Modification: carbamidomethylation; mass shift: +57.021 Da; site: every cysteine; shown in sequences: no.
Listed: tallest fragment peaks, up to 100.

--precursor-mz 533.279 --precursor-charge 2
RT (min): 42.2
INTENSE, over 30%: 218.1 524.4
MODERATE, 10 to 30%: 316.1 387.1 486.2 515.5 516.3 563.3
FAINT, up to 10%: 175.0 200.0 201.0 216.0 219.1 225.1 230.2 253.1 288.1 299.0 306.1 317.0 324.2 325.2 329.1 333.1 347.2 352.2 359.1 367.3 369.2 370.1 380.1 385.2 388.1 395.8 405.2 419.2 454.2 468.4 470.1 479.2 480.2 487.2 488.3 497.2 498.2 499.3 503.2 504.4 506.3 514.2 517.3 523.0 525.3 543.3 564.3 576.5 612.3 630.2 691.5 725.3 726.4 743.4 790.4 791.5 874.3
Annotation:
y2: 306.1
y3: 419.2
y4: 506.3
y5: 563.3
y7: 790.4
y7²⁺: 395.8
b3: 333.1
b3-NH3: 316.1
b4-NH3: 486.2
b8-NH3: 874.3
y7-H2O²⁺ or y7-NH3²⁺: 387.1
prec-H2O²⁺: 524.4
b4-NH3+i: 487.2
y5+i: 564.3
y7+i: 791.5
Candidates:
1) QFGK[+42.0106]GSIMR | 98%
Elemental formula: C46H76N14O13S
Matched intensity: 52%
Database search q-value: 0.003
Neutral mass: 1064.543 Da

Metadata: Protease for the digest: trypsin. The peptide ions were fragmented by CID; the mass spectrometer was LTQ Orbitrap Elite. Fragments were measured at unit resolution, so match them within 0.5 m/z.